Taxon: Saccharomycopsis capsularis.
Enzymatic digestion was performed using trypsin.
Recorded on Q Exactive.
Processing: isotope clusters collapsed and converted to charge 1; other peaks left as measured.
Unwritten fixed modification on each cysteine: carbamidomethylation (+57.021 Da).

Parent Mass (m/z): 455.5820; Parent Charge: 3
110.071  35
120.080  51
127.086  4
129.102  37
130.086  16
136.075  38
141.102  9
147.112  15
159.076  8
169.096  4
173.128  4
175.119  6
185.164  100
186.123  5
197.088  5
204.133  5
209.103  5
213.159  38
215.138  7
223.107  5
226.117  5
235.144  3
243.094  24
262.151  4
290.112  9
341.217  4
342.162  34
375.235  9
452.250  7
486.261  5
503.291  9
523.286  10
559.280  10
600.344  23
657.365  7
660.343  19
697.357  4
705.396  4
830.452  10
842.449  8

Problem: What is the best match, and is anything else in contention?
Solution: KGSYVGIHATGFK (prob. 99%)

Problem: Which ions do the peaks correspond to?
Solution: 110.071: H immonium, 120.080: F immonium, 129.102: y(1)-H2O, 130.086: y(1)-NH3, 136.075: Y immonium, 147.112: y(1), 169.096: b(2)-NH3, 186.123: b(2), 262.151: y(5)²⁺, 452.250: y(4), 523.286: y(5), 660.343: y(6), 705.396: b(7), 830.452: y(8), 842.449: b(8)

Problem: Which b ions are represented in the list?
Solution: b2, b7 and b8.

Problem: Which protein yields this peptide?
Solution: RNA helicase (DASC09_051040, A0AAV5QSS6, Saccharomycopsis crataegensis), residues 41 to 53.